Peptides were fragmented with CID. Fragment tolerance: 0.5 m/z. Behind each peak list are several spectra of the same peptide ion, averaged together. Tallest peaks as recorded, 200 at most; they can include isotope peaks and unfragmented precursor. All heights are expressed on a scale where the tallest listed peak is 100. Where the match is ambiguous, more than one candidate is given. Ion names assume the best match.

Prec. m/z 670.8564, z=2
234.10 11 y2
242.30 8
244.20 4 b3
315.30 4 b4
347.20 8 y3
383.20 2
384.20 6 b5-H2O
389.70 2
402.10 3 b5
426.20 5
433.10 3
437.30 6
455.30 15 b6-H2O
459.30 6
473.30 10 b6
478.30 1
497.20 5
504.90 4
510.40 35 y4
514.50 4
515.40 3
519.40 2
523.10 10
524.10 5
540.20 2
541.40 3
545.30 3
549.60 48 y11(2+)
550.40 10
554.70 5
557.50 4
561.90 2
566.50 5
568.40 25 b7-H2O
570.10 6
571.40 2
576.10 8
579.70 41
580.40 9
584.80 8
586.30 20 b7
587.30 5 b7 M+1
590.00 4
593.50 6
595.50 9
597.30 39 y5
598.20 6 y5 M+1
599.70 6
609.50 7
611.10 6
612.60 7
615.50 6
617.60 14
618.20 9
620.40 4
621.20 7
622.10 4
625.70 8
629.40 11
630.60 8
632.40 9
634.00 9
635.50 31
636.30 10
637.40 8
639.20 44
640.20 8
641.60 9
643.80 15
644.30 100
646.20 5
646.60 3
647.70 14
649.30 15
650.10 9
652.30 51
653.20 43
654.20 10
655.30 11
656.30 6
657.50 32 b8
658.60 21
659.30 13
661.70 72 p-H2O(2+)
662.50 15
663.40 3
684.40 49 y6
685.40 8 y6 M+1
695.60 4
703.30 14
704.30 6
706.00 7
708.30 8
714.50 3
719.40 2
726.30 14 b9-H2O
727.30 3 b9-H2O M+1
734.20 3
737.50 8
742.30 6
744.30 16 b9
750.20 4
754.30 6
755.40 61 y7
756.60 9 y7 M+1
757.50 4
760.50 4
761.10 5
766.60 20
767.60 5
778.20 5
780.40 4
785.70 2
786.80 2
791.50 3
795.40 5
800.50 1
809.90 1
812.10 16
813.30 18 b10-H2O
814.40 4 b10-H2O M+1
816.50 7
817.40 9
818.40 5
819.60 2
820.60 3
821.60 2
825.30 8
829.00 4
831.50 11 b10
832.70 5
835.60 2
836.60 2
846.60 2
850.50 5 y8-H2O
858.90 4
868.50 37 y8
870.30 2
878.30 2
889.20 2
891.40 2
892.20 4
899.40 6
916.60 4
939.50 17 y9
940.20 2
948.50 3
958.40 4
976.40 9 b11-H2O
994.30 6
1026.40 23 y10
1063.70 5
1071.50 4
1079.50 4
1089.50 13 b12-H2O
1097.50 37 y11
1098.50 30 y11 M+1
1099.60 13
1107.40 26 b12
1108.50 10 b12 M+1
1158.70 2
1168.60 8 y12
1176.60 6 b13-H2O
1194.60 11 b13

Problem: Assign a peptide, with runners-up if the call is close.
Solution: TAAASALASSYLSK
Confidence in the match: very strong

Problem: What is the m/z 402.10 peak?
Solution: That's b5 at m/z 402.10, in other words the first 5 residues (TAAAS), charge 1+.

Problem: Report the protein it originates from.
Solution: Uncharacterized protein P11E10.01 (SPAP11E10.01, Q9HDZ0), residues 116 to 129.

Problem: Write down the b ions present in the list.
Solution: b3, b4, b5, b6, b7, b8, b9, b10, b12 and b13.